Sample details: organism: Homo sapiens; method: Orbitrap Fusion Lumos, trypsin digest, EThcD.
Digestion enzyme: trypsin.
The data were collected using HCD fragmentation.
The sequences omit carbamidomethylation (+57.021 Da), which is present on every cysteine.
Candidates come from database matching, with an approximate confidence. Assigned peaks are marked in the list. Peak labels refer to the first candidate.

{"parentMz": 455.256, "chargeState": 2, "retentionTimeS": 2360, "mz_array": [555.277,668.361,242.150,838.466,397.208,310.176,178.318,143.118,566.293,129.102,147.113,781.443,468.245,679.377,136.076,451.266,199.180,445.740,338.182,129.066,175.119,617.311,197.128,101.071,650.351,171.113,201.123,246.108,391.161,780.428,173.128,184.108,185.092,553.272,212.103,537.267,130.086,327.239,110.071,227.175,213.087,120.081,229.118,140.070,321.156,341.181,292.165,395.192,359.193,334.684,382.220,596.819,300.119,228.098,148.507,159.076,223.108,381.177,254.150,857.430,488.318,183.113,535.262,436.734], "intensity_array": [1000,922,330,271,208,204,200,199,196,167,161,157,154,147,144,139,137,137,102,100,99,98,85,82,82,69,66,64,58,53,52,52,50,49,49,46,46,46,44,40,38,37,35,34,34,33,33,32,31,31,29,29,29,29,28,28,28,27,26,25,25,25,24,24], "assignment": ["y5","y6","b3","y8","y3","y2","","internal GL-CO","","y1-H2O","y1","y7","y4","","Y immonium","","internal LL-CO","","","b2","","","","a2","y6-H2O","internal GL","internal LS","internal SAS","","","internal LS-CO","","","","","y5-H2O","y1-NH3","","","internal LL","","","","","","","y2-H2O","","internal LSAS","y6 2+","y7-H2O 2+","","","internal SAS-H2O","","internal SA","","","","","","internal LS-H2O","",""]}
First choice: AGLLSASYK (99%)
Calculated mass: 908.4967 Da
Intensity explained: 70%
Backbone bonds with an ion: 8 of 8
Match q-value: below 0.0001